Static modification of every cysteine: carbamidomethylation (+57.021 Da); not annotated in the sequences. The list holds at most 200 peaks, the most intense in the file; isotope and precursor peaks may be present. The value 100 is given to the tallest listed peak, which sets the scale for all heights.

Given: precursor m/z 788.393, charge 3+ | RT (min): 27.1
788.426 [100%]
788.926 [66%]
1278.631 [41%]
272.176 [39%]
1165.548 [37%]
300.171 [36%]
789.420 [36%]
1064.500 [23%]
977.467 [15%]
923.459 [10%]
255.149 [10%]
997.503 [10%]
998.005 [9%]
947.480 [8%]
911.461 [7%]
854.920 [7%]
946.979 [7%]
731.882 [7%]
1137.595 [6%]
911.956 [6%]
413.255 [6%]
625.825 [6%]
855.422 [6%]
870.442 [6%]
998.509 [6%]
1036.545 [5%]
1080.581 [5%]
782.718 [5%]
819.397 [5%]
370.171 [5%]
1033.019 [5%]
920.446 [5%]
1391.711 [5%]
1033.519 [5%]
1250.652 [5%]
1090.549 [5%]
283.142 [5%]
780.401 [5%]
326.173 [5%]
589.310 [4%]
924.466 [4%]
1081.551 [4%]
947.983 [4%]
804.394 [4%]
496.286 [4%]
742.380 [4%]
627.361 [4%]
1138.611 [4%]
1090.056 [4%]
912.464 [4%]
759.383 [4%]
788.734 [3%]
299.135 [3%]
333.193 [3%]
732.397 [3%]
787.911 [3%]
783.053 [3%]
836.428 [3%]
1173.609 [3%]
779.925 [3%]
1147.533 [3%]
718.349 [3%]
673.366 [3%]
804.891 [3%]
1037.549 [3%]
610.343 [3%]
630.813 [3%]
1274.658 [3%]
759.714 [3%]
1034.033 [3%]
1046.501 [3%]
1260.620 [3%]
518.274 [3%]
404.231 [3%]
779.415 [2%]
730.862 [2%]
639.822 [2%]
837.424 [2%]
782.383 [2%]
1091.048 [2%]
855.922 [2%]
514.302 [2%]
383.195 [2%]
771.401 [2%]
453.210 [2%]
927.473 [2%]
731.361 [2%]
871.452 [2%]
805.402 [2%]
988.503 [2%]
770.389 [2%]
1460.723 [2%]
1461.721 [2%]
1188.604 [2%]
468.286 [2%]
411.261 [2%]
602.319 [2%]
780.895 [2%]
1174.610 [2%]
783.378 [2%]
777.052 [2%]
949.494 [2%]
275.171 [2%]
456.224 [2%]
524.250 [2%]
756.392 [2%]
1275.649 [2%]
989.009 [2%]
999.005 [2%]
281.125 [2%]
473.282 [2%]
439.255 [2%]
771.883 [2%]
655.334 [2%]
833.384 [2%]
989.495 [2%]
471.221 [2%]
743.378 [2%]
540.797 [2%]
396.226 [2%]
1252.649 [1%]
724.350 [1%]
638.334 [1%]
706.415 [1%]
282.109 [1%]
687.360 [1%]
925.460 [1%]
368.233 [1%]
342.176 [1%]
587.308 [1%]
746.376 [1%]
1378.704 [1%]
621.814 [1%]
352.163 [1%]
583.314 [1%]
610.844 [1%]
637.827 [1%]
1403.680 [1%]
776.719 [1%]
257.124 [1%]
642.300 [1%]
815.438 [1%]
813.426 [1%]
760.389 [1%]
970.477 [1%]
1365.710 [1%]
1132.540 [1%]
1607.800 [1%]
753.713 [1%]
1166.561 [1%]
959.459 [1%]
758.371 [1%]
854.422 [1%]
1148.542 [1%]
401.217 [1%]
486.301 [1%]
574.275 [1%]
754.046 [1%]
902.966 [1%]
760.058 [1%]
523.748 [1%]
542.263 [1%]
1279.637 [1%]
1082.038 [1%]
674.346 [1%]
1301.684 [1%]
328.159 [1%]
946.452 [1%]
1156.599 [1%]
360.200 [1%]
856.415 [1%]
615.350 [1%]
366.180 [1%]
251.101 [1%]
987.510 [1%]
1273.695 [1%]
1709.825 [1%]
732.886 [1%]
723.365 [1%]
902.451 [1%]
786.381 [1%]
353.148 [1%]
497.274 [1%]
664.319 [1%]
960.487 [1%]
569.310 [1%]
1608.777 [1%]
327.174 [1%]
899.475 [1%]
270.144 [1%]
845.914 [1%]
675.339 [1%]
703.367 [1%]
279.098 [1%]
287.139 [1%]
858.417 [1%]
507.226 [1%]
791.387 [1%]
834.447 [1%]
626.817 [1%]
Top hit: SPNATALTFGETHLSYAELNAR
How sure: 99%
Mods: none | Chemical formula: C103H159N29O35 | Monoisotopic mass: 2362.1553 Da | Intensity explained: 26% | Backbone bonds with an ion: 19 of 21 | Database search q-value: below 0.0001
Fragment ions:
923.459 y8
997.503 y18(2+)
998.005 y18(2+)+i
947.480 y17(2+)+i
911.461 y16(2+)
854.920 y15(2+)
946.979 y17(2+)
911.956 y16(2+)+i
855.422 y15(2+)+i
998.509 y18(2+)+2i
1036.545 y9
782.718 precursor-NH3(3+)
819.397 y7-NH3
370.171 b4
1033.019 y19(2+)
1033.519 y19(2+)+i
1090.549 y20(2+)+i
283.142 int PNA
924.466 y8+i
1081.551 y20-NH3(2+)
947.983 y17(2+)+2i
804.394 y14(2+)
1090.056 y20(2+)
912.464 y16(2+)+2i
759.383 y21(3+)
299.135 b3
783.053 precursor-NH3(3+)+i
836.428 y7
1173.609 y10
673.366 y6
804.891 y14(2+)+i
1037.549 y9+i
1274.658 y11
759.714 y21(3+)+i
730.862 y13(2+)
837.424 y7+i
782.383 precursor-H2O(3+)
1091.048 y20(2+)+2i
855.922 y15(2+)+2i
453.210 b5-H2O
731.361 y13(2+)+i
988.503 y18-H2O(2+)
1460.723 y13
1461.721 y13+i
602.319 y5
1174.610 y10+i
524.250 b6-H2O
756.392 b8
989.009 y18-H2O(2+)+i
999.005 y18(2+)+3i
281.125 b3-H2O
473.282 y4
655.334 b7
471.221 b5
282.109 b3-NH3
342.176 a4
587.308 y10(2+)
352.163 b4-H2O
637.827 y11(2+)
1403.680 y12
1607.800 y14
902.966 y16-NH3(2+)
542.263 b6
360.200 y3
902.451 y16-H2O(2+)
353.148 b4-NH3
664.319 b13(2+)
960.487 b10
845.914 b16(2+)

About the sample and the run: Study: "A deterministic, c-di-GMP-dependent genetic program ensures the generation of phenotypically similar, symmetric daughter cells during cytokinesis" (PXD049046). This sample is of Myxococcus xanthus origin. Recorded for this sample: material: cells; treatment: biotin 100 µM and cephalexin 35 µg/ml; time: 4 h; medium: 1% CTT liquid medium; extract: streptavidin enrichment of biotinylated proteins, on-bead tryptic digest. The digest was prepared with trypsin. Data were collected with HCD fragmentation on Orbitrap Exploris 480.